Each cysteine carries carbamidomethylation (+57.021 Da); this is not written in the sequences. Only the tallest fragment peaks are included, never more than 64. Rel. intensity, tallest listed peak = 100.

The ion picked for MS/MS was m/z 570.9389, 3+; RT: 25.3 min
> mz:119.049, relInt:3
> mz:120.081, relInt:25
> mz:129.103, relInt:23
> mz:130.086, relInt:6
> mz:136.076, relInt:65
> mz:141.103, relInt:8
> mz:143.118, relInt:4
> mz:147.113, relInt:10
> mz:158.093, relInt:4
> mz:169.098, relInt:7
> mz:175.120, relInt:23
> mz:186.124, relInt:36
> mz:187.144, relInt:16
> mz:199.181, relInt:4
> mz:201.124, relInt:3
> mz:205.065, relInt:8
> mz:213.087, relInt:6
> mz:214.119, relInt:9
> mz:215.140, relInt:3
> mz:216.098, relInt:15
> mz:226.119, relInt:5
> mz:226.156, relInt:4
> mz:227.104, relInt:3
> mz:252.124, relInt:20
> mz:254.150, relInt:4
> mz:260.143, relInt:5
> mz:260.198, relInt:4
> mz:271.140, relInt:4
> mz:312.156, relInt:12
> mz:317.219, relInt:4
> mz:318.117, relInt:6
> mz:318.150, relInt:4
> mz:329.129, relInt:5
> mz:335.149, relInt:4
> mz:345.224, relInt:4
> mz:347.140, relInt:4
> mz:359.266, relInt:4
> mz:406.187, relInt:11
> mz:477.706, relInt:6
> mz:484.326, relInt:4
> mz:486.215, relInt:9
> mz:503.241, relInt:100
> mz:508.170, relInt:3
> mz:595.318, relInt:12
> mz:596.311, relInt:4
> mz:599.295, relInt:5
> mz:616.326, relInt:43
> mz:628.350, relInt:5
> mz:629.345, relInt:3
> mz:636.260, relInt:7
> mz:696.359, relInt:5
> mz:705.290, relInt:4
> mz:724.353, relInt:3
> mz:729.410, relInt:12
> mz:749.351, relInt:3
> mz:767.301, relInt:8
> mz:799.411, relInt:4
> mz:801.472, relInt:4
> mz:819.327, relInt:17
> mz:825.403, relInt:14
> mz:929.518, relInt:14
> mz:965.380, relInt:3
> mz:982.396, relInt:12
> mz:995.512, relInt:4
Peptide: SQMKEDNYVLPACR - very strong
Mods: only the fixed ones | Mass error: +4.9 ppm | Explained intensity: 48% | Residues the ladder does not order: S1-Q2, K4-V9
Labelled peaks: 136.076: imm. Y; 141.103: PA-CO internal; 158.093: y1-NH3; 169.098: PA internal; 175.120: y1; 216.098: b2; 252.124: y4++; 260.143: MK internal; 329.129: b3-H2O; 335.149: y2; 347.140: b3; 406.187: y3; 486.215: y4-NH3; 503.241: y4; 599.295: y5-NH3; 616.326: y5
Another precursor seems to contribute: M(ox)GLTEYDAVK, charge 2, m/z 571.77; its peaks: 147.113: y1; 205.065: b2; 317.219: y3; 318.150: b3; 724.353: y6; 825.403: y7; 995.512: y9

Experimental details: The peptides result from digestion with trypsin. Instrument = Q Exactive HF.